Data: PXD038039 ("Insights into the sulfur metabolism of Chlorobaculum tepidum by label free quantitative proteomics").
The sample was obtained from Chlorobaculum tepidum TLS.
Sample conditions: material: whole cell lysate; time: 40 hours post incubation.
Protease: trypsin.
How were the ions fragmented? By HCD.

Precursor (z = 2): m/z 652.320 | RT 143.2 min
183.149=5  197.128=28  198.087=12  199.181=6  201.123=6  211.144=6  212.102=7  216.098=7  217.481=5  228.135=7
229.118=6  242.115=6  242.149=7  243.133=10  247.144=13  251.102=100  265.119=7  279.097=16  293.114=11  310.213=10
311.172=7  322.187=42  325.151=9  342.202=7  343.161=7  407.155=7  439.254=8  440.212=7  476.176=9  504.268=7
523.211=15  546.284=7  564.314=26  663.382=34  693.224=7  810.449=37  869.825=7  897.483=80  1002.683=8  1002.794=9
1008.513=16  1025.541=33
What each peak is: internal QS-H2O (198.087) | internal QS (216.098) | internal LE (243.133) | internal FV (247.144) | a2 (251.102) | b2 (279.097) | y2 (322.187) | internal VLE (342.202) | b3 (407.155) | b4-H2O (476.176) | y8-H2O^2+ (504.268) | y4 (564.314) | y5 (663.382) | y6 (810.449) | y7 (897.483) | y8-NH3 (1008.513) | y8 (1025.541)
Possible peptides:
* DYQSFVLEFR (prob. 99%)
Chemical formula: C61H86N14O18
Bonds covered: 6 of 9
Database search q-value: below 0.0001
Stretches of unproven order: D1-Y2, L7-E8, F9-R10